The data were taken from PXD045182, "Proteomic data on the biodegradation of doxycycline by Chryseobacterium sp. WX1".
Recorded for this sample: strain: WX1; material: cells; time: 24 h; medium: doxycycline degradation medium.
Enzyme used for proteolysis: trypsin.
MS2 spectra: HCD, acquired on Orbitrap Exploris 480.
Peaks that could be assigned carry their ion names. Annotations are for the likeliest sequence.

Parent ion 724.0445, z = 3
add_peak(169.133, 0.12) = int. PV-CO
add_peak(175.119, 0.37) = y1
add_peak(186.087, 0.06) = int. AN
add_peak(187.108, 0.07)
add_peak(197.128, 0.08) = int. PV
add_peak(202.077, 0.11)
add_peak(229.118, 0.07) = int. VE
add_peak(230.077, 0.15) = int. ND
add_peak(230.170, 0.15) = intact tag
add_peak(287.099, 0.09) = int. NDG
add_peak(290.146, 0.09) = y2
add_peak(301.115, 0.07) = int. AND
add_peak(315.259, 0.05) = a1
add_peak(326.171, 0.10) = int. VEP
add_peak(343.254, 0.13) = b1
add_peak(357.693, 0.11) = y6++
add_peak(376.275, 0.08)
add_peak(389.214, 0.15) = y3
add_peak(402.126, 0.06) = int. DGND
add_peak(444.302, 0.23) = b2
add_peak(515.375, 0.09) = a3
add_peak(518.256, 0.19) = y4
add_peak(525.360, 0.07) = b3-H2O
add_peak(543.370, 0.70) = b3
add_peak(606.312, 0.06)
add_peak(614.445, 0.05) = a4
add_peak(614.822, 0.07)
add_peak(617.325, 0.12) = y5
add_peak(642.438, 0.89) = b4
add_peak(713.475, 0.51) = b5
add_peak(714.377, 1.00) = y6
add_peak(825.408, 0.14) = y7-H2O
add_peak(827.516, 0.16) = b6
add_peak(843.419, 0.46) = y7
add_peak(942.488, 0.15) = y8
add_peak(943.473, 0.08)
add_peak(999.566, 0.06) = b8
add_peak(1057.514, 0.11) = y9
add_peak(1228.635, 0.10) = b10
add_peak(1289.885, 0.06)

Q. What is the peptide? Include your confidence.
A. (tmt)-ITVVANDGNDVEPVEVDR
Probability correct: 99%

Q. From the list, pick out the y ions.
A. y1, y2, y3, y4, y5, y6, y7, y8 and y9.

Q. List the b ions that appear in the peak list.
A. b1, b2, b3, b4, b5, b6, b8 and b10.

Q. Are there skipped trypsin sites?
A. The peptide contains none.

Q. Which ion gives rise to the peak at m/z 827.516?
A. Identity of m/z 827.516: b6 - the first 6 residues (ITVVAN), charge 1+.